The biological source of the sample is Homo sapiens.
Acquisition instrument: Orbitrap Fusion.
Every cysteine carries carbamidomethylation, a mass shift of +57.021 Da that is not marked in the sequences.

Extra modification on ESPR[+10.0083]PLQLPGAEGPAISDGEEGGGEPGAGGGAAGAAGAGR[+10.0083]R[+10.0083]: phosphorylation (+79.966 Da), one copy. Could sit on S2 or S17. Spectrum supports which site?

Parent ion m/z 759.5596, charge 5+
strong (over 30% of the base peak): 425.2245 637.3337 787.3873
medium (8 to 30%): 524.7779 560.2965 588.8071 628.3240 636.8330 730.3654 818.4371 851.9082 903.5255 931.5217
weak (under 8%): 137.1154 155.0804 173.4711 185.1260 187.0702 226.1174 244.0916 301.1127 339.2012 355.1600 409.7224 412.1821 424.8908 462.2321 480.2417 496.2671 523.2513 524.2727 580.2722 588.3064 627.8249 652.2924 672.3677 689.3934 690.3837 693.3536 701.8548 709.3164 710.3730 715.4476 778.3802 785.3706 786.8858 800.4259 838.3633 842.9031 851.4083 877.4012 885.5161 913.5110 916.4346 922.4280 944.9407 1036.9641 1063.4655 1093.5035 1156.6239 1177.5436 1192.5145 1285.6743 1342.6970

Evidence: b7 at 818.4371, b8 at 931.5217 and b12 at 1285.6743. Fits S17. Does not fit S2. The modification is on S17: ESPR[+10.0083]PLQLPGAEGPAIS[+79.9663]DGEEGGGEPGAGGGAAGAAGAGR[+10.0083]R[+10.0083].

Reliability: confident, 99%
Annotated peaks: 155.08 is int PG | 185.13 is y1 | 187.07 is int EG | 226.12 is int PGA | 244.09 is int EGG | 301.11 is int EGGG | 339.20 is int PLQ | 355.16 is int PGAE | 409.72 is b7(2+) | 412.18 is int PGAEG | 425.22 is y16(3+) | 462.23 is b4-H2O | 480.24 is b4 | 496.27 is y12(2+) | 524.78 is y13(2+) | 560.30 is y14(2+) | 588.81 is y15(2+) | 637.33 is y16(2+) | 672.37 is b6-H2O | 690.38 is b6 | 701.85 is y17(2+) | 715.45 is int PR[+10.0083]PLQL | 730.37 is y18(2+) | 778.38 is y20-H2O(2+) | 787.39 is y20(2+) | 800.43 is b7-H2O | 818.44 is b7 | 842.90 is y21-H2O(2+) | 851.91 is y21(2+) | 903.53 is a8 | 913.51 is b8-H2O | 916.43 is y22(2+) | 931.52 is b8 | 944.94 is y23(2+) | 1036.96 is y25-H3PO4(2+) | 1093.50 is y26-H3PO4(2+) | 1156.62 is b11 | 1177.54 is y28-H3PO4(2+) | 1285.67 is b12 | 1342.70 is b13